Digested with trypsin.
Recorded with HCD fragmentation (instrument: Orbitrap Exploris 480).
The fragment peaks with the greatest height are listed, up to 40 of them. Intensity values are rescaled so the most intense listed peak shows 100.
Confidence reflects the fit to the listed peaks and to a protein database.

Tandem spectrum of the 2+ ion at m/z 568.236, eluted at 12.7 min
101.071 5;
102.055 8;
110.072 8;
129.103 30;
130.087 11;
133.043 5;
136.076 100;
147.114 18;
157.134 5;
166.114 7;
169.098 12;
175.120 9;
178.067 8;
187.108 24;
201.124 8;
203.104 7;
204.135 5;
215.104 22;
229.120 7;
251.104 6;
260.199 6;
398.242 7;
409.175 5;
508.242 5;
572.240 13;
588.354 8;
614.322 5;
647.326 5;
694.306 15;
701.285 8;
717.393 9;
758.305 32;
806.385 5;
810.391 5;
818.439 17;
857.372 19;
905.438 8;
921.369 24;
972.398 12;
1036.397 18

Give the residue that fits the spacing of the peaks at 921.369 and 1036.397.
Difference 115.028, in line with aspartate (D) (residue mass 115.027).

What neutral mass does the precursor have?
Take the m/z, subtract 1.00728, multiply what remains by 2, and you get 1134.457 Da.

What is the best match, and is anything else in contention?
VDYGEYM(+15.99)DK - secure, 99%

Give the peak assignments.
ion	m/z
imm. E	102.055
y1-18	129.103
y1-17	130.087
imm. Y	136.076
y1	147.114
a2	187.108
b2	215.104
y3	409.175
y4-64	508.242
y4	572.240
y6-64	694.306
y5	701.285
y6	758.305
y7-64	857.372
y7	921.369
y8-64	972.398
y8	1036.397

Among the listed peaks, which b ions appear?
b2.

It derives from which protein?
Single-stranded DNA-binding protein, mitochondrial (Ssbp1, Q9CYR0), residues 114 to 122.